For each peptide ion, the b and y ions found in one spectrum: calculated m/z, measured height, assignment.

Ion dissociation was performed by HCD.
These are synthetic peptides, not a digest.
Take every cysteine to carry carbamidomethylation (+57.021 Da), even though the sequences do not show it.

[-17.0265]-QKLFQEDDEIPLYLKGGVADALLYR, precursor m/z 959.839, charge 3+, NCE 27
175.119 Th, 0.070 = y1
338.182 Th, 0.040 = y2
353.218 Th, 0.230 = b3
451.266 Th, 0.030 = y3
500.287 Th, 0.250 = b4
564.350 Th, 0.020 = y4
581.833 Th, 0.340 = y11++
615.288 Th, 0.040 = b10++
628.345 Th, 0.120 = b5
635.388 Th, 0.220 = y5
638.375 Th, 0.150 = y12++
663.814 Th, 0.080 = b11++
719.906 Th, 0.120 = y13++
750.414 Th, 0.080 = y6
757.388 Th, 0.090 = b6
776.448 Th, 0.030 = y14++
801.888 Th, 0.030 = b13++
821.452 Th, 0.200 = y7
824.975 Th, 0.820 = y15++
858.430 Th, 0.030 = b14++
872.415 Th, 0.120 = b7
881.517 Th, 0.130 = y16++
920.520 Th, 0.070 = y8
946.038 Th, 0.130 = y17++
950.988 Th, 0.180 = b16++
977.541 Th, 0.250 = y9
979.499 Th, 0.030 = b17++
987.442 Th, 0.070 = b8
1003.552 Th, 0.210 = y18++
1029.033 Th, 0.030 = b18++
1034.563 Th, 1.000 = y10
1061.065 Th, 0.270 = y19++
1116.484 Th, 0.110 = b9
1122.065 Th, 0.080 = b20++
1125.586 Th, 0.380 = y20++
1162.658 Th, 0.330 = y11
1189.616 Th, 0.230 = y21++
1229.568 Th, 0.450 = b10
1263.150 Th, 0.140 = y22++
1275.742 Th, 0.130 = y12
1319.692 Th, 0.060 = y23++
1438.805 Th, 0.040 = y13
1439.705 Th, 0.170 = b12
1602.769 Th, 0.080 = b13
1648.942 Th, 0.080 = y15
1715.853 Th, 0.070 = b14

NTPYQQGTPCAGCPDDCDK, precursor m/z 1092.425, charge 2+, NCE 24
147.113 Th, 0.020 = y1
216.098 Th, 0.030 = b2
262.140 Th, 0.020 = y2
422.170 Th, 0.060 = y3
476.214 Th, 0.020 = b4
537.197 Th, 0.040 = y4
604.273 Th, 0.050 = b5
732.331 Th, 0.070 = b6
749.277 Th, 0.260 = y6
789.353 Th, 0.020 = b7
854.822 Th, 0.040 = y15++
890.400 Th, 0.150 = b8
909.308 Th, 0.060 = y7
966.329 Th, 0.100 = y8
984.880 Th, 1.000 = y17++
1035.404 Th, 0.040 = y18++
1037.366 Th, 0.070 = y9
1147.484 Th, 0.020 = b10
1294.450 Th, 0.550 = y11
1395.497 Th, 0.050 = y12
1435.573 Th, 0.040 = b13
1452.519 Th, 0.150 = y13
1580.577 Th, 0.070 = y14
1708.636 Th, 0.050 = y15
1871.699 Th, 0.020 = y16
1968.752 Th, 0.020 = y17

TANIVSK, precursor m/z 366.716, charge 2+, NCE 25
147.113 Th, 0.110 = y1
173.092 Th, 0.410 = b2
234.145 Th, 0.320 = y2
287.135 Th, 0.070 = b3
333.213 Th, 0.300 = y3
400.219 Th, 0.040 = b4
446.297 Th, 0.160 = y4
560.340 Th, 1.000 = y5
631.377 Th, 0.450 = y6

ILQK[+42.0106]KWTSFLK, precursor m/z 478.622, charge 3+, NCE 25
147.113 Th, 0.040 = y1
227.175 Th, 0.160 = b2
260.197 Th, 0.020 = y2
355.234 Th, 0.020 = b3
407.265 Th, 0.010 = y3
420.261 Th, 0.020 = b6++
455.263 Th, 0.030 = y7++
494.297 Th, 0.050 = y4
525.340 Th, 0.020 = b4
540.316 Th, 0.150 = y8++
595.345 Th, 0.530 = y5
604.345 Th, 0.770 = y9++
660.887 Th, 1.000 = y10++
781.424 Th, 0.060 = y6
909.519 Th, 0.030 = y7
1079.625 Th, 0.020 = y8
1174.662 Th, 0.010 = b9